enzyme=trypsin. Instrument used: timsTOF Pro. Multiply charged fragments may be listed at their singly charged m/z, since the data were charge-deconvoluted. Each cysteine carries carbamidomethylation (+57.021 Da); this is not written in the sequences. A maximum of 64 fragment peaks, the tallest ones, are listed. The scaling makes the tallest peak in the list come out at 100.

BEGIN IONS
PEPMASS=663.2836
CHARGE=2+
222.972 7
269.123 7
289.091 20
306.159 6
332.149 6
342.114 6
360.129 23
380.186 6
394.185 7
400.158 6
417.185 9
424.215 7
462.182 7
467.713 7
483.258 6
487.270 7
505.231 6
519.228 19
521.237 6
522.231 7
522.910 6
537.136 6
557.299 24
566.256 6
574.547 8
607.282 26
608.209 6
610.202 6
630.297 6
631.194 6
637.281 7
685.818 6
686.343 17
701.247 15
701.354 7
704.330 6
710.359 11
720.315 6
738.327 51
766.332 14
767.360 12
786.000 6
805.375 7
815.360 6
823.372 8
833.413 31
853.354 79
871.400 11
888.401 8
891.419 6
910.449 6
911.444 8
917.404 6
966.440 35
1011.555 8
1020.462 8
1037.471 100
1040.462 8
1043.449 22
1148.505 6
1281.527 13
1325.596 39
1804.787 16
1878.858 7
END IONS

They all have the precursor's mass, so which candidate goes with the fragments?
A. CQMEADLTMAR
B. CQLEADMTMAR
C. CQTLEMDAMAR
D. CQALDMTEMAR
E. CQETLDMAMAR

Selected: D, CQALDMTEMAR.

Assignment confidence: 99%
Annotation: [(289.09, "b2"), (360.13, "b3"), (607.28, "y5"), (720.32, "y6-H2O"), (738.33, "y6"), (853.35, "y7"), (966.44, "y8"), (1020.46, "y9-NH3"), (1037.47, "y9"), (1148.51, "y10-NH3")]